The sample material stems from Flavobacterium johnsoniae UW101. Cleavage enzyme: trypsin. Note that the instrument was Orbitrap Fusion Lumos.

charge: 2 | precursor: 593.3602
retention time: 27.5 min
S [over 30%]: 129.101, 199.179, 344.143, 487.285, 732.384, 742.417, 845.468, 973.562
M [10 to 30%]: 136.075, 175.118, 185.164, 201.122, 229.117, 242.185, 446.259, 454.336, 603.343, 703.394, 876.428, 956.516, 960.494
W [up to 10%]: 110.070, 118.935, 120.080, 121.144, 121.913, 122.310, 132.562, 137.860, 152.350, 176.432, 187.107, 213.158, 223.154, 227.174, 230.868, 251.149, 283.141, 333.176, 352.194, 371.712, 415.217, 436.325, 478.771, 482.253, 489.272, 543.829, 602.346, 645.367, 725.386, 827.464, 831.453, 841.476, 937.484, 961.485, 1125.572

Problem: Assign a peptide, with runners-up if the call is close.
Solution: VLKLETEVVR
Certainty: 99%

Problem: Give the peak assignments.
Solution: 175.118 is y(1); 185.164 is a(2); 213.158 is b(2); 436.325 is b(4)-H2O; 454.336 is b(4); 478.771 is y(8)-NH3²⁺; 487.285 is y(8)²⁺; 543.829 is y(9)²⁺; 603.343 is y(5); 732.384 is y(6); 827.464 is y(7)-H2O; 845.468 is y(7); 973.562 is y(8)
Probably co-isolated: LIEQTGVIGEK (2+, m/z 593.83): 227.174 is b(2); 333.176 is y(3); 446.259 is y(4); 602.346 is y(6); 703.394 is y(7); 831.453 is y(8); 960.494 is y(9)